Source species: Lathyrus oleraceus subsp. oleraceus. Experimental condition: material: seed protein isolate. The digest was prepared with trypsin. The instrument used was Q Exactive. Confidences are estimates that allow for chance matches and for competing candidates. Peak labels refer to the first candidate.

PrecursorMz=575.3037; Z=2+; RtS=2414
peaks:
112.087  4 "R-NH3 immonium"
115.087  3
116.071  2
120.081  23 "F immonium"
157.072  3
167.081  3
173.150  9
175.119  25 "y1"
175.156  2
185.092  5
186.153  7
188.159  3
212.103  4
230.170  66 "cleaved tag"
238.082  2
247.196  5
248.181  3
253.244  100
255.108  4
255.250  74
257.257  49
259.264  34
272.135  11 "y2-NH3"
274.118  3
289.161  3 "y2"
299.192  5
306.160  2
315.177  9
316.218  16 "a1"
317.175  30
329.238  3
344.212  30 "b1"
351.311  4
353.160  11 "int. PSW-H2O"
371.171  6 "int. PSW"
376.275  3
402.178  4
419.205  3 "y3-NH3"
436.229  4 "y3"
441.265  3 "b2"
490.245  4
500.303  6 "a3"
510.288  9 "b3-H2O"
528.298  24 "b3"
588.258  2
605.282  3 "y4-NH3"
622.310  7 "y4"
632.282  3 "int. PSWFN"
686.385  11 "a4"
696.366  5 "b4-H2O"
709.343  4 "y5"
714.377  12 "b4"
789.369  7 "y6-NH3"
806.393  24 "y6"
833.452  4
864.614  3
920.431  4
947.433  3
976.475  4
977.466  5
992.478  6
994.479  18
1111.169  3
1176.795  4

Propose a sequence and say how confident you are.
{"[+229.1629]-NPSWFNR": "confident, 99%"}

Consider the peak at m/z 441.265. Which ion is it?
m/z 441.265: b2, the first 2 residues (NP), charge 1+.

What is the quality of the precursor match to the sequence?
theoretical_mz=575.3038; error=-0.1 ppm.

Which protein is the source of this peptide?
RNA helicase (KIW84_025550, A0A9D4YIP8, Pisum sativum), residues 676 to 682 (shared; other genes: 1).

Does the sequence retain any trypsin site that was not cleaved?
No, none.